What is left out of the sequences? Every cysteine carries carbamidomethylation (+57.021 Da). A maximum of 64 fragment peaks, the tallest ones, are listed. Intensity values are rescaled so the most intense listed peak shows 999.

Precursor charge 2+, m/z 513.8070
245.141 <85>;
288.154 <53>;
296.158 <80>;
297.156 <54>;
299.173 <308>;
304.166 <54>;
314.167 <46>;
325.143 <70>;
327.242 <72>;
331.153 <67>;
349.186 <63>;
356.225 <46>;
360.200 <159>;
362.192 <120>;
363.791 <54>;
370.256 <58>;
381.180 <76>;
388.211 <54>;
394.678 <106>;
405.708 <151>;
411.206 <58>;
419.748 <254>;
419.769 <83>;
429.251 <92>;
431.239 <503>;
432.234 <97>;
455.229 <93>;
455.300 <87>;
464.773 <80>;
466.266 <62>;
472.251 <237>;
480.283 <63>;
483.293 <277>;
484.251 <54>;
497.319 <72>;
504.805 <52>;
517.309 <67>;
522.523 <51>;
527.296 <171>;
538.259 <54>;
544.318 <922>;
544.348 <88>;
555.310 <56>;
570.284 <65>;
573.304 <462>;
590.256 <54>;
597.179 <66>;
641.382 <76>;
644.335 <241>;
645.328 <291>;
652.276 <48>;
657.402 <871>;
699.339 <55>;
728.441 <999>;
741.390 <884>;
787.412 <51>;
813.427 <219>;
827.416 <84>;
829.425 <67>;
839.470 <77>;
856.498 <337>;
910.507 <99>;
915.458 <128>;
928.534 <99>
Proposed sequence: VAQAIIANAR 99%
PTMs: none | Formula: C44H79N15O13 | Mass error: +1.2 ppm | Intensity explained: 46% | Cleavages seen: 6 of 9 | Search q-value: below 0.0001 | Neutral mass: 1025.599 Da | Residues whose order the peaks leave open: V1-A2, N8-R10
Ion assignments:
245.141 <85> [?];
288.154 <53> [?];
296.158 <80> [?];
297.156 <54> [?];
299.173 <308> [b3];
304.166 <54> [?];
314.167 <46> [?];
325.143 <70> [?];
327.242 <72> [?];
331.153 <67> [?];
349.186 <63> [?];
356.225 <46> [?];
360.200 <159> [y3];
362.192 <120> [?];
363.791 <54> [?];
370.256 <58> [?];
381.180 <76> [?];
388.211 <54> [?];
394.678 <106> [?];
405.708 <151> [?];
411.206 <58> [?];
419.748 <254> [?];
419.769 <83> [?];
429.251 <92> [?];
431.239 <503> [y4];
432.234 <97> [?];
455.229 <93> [?];
455.300 <87> [a5];
464.773 <80> [?];
466.266 <62> [b5-NH3];
472.251 <237> [?];
480.283 <63> [?];
483.293 <277> [b5];
484.251 <54> [?];
497.319 <72> [?];
504.805 <52> [precursor-H2O 2+];
517.309 <67> [?];
522.523 <51> [?];
527.296 <171> [y5-NH3];
538.259 <54> [?];
544.318 <922> [y5];
544.348 <88> [?];
555.310 <56> [?];
570.284 <65> [?];
573.304 <462> [?];
590.256 <54> [?];
597.179 <66> [?];
641.382 <76> [?];
644.335 <241> [?];
645.328 <291> [?];
652.276 <48> [?];
657.402 <871> [y6];
699.339 <55> [?];
728.441 <999> [y7];
741.390 <884> [?];
787.412 <51> [?];
813.427 <219> [?];
827.416 <84> [?];
829.425 <67> [?];
839.470 <77> [y8-NH3];
856.498 <337> [y8];
910.507 <99> [y9-NH3];
915.458 <128> [?];
928.534 <99> [?]

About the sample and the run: This sample is of Brucella abortus origin. Experimental condition: material: cell lysate; extract: Strep-tag affinity pull-down of MpcA (MagStrep XT beads). The protein sample was treated with trypsin for digestion. Acquisition was done on timsTOF Pro.